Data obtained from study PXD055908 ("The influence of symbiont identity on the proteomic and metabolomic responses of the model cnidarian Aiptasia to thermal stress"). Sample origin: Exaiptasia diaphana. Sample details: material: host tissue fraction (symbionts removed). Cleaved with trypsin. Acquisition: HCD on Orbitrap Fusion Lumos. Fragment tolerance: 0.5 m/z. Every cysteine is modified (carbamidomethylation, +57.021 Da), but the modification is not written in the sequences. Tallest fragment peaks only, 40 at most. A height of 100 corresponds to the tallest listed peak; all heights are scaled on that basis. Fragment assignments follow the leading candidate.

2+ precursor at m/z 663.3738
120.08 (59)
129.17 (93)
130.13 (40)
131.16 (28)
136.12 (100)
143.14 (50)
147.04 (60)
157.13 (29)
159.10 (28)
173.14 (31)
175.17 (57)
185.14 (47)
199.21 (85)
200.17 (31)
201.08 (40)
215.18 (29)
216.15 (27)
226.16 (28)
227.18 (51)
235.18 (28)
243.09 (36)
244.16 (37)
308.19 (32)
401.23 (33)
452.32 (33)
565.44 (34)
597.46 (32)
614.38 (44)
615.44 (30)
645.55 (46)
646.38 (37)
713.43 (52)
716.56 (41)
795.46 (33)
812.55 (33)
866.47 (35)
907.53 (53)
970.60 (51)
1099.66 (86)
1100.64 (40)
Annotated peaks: 175.17 [y1 +R] | 401.23 [y3 +PE] | 614.38 [y5 +NV] | 713.43 [y6 +V] | 812.55 [y7 +V] | 970.60 [y9 +GT] | 1099.66 [y10 +E] | 227.18 [b2 +IL] | 157.13 [y1-18] | 907.53 [b9-18] | 199.21 [a2] | 1100.64 [y10 iso1]
Peptide: ILEGTVVNVPER
Match confidence: 99%
PTMs: none
Chemical formula: C58H100N16O19
Theoretical neutral mass: 1324.7351 Da
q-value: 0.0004
From protein: ATP-dependent Clp protease ATP-binding subunit clpX-like, mitochondrial (A0A913YAE5)
Location: 363-374
Protein's organism: Exaiptasia diaphana
Measured neutral mass: 1324.733 Da